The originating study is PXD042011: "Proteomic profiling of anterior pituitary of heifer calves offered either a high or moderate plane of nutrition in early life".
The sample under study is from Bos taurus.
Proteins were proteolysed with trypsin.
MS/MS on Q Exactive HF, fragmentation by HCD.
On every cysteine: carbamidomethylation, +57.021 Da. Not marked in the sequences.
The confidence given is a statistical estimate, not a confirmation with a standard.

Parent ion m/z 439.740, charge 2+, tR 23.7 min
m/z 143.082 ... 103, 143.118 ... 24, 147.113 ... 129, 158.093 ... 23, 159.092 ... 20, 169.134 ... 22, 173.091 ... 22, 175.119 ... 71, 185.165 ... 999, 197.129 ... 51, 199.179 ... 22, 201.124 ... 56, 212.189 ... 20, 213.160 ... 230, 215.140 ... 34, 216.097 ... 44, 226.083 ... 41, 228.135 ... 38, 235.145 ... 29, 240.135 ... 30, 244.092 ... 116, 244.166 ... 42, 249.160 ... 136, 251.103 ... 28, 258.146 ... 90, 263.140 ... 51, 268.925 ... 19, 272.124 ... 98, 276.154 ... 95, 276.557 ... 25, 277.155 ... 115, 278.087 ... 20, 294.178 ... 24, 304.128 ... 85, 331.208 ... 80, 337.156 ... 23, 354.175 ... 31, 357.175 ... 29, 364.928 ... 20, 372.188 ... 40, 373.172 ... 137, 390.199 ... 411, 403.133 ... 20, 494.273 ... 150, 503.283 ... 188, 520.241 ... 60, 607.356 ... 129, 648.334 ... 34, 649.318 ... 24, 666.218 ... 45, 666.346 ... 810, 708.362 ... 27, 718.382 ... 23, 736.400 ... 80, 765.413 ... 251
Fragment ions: 175.119 [y1+], 331.208 [y3+], 494.273 [y4+], 607.356 [y5+], 736.400 [y6+], 143.082 [b2+], 272.124 [b3+], 158.093 [y1-NH3+], 718.382 [y6-H2O+]
Putative IDs:
1. AAEIYGVR (90%)
Theoretical neutral mass: 877.4658 Da; Protein match: Transgelin-3 (TAGLN3, Q3ZBY2); Protein's organism: Bos taurus; Stretches of unproven order: G6-V7
Probable second peptide in the scan: IVYINEK (2+), giving 147.113 [y1+], 213.160 [b2+], 276.154 [y2+], 390.199 [y3+], 503.283 [y4+], 666.346 [y5+], 765.413 [y6+]